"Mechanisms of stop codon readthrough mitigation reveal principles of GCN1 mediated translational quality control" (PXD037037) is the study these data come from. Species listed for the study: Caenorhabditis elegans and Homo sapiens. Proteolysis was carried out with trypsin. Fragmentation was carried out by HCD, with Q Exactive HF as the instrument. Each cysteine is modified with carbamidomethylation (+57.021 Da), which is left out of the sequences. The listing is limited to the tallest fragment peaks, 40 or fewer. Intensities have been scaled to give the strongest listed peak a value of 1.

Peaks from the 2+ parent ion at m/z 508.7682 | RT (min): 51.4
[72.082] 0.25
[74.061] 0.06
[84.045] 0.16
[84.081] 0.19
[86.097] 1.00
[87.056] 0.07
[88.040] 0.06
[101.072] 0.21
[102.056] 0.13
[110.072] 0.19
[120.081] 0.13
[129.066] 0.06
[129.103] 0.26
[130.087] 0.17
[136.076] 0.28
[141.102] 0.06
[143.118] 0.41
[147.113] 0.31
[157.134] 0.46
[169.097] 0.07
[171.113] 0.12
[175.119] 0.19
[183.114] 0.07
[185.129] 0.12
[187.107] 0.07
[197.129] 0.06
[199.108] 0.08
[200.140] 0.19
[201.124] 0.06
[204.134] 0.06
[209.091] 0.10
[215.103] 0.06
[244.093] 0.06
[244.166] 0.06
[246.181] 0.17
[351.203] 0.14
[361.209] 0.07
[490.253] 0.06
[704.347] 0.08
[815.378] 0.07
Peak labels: 147.11: y(1), 246.18: y(2), 361.21: y(3), 490.25: y(4), 704.35: y(6), 185.13: b(2), 129.10: y(1)-H2O, 130.09: y(1)-NH3, 815.38: y(7)-NH3, 157.13: a(2), 187.11: int DV-CO, 215.10: int DV, 244.09: int QD, 72.08: imm. V, 84.05: imm. E-H2O, 84.08: imm. K-NH3, 86.10: imm. L/I, 88.04: imm. D, 101.07: imm. Q, 102.06: imm. E
Likeliest peptide: ALQDVEDVK [99%]
Modifications: none
Formula: C43H73N11O17
Error: +3.2 ppm
Protein match: HoloCentric chromosome binding Protein (hcp-2, Q22257)
Taxon: Caenorhabditis elegans
Neutral mass: 1015.522 Da
Residues the ladder does not order: A1-L2, D4-V5